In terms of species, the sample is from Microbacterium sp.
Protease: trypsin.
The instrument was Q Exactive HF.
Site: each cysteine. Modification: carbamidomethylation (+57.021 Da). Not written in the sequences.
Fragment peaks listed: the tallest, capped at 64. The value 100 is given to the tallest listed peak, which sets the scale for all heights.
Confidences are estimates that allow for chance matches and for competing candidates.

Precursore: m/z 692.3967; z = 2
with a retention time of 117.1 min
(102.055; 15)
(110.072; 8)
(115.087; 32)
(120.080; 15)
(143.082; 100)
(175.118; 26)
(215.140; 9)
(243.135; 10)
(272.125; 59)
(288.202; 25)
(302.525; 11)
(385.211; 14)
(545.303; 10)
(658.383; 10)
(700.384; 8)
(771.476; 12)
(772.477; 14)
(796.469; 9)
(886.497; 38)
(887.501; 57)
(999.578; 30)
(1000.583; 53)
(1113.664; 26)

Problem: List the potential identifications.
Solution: AAELLDLLQELR 99%

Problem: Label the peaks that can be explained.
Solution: immonium E 102.055, a2 115.087, b2 143.082, y1 175.118, internal EL-CO 215.140, internal EL 243.135, b3 272.125, y2 288.202, b4 385.211, y4 545.303, y5 658.383, y6 771.476, y7 886.497, y8 999.578

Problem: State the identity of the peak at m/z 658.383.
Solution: The identity of the m/z 658.383 peak is y5: the last 5 residues (LQELR), charge 1+.

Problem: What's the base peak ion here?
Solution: At m/z 143.082 the ion is b2, which denotes the first 2 residues (AA), charge 1+.

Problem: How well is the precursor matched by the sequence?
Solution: Taking 692.3957 as the calculated m/z, the error equals +1.4 ppm.